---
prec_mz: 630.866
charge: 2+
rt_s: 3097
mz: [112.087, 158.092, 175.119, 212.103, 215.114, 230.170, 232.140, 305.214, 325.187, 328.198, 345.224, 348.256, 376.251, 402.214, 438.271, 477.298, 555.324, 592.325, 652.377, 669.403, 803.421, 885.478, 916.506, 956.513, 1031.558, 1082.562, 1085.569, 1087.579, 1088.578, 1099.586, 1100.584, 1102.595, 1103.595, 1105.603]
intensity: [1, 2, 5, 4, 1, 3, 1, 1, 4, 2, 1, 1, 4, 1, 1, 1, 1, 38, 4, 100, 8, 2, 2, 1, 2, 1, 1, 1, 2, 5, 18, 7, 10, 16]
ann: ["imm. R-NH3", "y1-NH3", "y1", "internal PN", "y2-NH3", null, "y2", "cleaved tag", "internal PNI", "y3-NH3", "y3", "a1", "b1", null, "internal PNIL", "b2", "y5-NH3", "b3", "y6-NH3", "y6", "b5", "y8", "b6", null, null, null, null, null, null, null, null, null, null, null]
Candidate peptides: {"[TMTpro]-ATDPNILGR": "high, 99%"}
Intensity explained: 73% | Backbone bonds with an ion: 7 of 8 | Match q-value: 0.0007 | Taxon: Homo sapiens | Observed mass: 1259.717 Da | Cleavage: one end was not made by the enzyme

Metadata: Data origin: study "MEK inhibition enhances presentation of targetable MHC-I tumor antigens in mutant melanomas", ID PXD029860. Organism of origin: Homo sapiens. Sample details: strain: SK-MEL-28; material: melanoma cells. The digest was prepared with trypsin. How were the spectra acquired? On Orbitrap Exploris 480, using HCD.